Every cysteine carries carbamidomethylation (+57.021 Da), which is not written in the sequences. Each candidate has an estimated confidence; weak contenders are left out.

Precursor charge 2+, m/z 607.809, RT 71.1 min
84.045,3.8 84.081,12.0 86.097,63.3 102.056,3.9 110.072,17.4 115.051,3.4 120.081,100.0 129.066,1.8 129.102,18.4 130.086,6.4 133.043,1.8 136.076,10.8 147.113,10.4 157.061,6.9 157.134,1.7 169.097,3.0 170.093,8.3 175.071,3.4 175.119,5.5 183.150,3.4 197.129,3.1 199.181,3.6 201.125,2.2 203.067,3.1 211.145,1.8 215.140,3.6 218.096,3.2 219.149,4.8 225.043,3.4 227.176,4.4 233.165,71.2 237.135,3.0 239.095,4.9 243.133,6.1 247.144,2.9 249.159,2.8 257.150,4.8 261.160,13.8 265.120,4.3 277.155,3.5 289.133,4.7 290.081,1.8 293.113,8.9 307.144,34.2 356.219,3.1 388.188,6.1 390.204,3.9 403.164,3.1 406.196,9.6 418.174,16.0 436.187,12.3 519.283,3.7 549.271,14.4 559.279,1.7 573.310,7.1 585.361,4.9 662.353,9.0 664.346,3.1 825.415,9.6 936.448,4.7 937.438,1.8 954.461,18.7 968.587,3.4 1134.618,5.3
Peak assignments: 147.113 -> y1 | 307.144 -> y2 | 436.187 -> y3 | 549.271 -> y4 | 662.353 -> y5 | 825.415 -> y6 | 954.461 -> y7 | 261.160 -> b2 | 390.204 -> b3 | 129.102 -> y1-H2O | 130.086 -> y1-NH3 | 289.133 -> y2-H2O | 418.174 -> y3-H2O | 936.448 -> y7-H2O | 937.438 -> y7-NH3 | 233.165 -> a2 | 199.181 -> internal LL-CO | 215.140 -> internal IE-CO | 227.176 -> internal LL | 243.133 -> internal IE | 249.159 -> internal YL-CO | 265.120 -> internal EY-CO | 277.155 -> internal YL | 290.081 -> internal EC | 293.113 -> internal EY | 356.219 -> internal LLE | 388.188 -> internal IEY-H2O | 403.164 -> internal LEC | 406.196 -> internal IEY | 519.283 -> internal IEYL | 84.045 -> imm E-H2O | 84.081 -> imm K-NH3 | 86.097 -> imm L/I | 102.056 -> imm E | 120.081 -> imm F | 133.043 -> imm C(cam) | 136.076 -> imm Y
Likeliest peptide: FIEYLLECK, secure, 99%
Mods: only the fixed ones | Backbone bonds with an ion: 7 of 8 | Neutral mass: 1213.603 Da

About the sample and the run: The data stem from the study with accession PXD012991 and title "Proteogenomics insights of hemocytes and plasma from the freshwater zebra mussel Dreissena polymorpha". Sampled organism(s): Dreissena polymorpha. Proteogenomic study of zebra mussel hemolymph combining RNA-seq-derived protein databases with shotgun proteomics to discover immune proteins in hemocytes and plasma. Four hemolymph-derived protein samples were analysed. Digestion protease: trypsin. Instrument for these spectra: Q Exactive.